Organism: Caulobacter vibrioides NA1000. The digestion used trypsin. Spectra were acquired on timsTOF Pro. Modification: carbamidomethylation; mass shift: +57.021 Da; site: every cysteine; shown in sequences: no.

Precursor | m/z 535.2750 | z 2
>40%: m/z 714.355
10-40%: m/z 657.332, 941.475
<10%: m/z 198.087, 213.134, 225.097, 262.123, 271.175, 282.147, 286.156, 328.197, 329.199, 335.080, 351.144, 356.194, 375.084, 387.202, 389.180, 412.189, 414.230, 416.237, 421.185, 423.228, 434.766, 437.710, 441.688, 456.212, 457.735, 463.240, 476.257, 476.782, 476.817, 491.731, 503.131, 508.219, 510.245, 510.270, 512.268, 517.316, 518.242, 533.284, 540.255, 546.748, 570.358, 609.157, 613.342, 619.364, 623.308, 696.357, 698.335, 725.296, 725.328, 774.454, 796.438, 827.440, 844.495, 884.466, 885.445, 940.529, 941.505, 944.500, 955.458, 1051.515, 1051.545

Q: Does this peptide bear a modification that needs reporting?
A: No, none to report.

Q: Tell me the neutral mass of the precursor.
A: Using (m/z − 1.00728) × 2, the mass is 1068.535 Da.

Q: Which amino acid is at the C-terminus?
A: Arginine (R).

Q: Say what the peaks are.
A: 423.228 (y3 +FTR) | 510.270 (y4 +S) | 657.332 (y5 +F) | 714.355 (y6 +G) | 827.440 (y7 +L) | 414.230 (y7 2+) | 884.466 (y8 +G) | 941.475 (y9 +G) | 356.194 (b5) | 696.357 (y6-H2O) | 225.097 (b4-H2O) | 328.197 (a5)

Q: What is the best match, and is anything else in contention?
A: GAGGLGFSFTR
Probability correct: 0.99

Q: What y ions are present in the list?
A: y3, y4, y5, y6, y7, y8 and y9.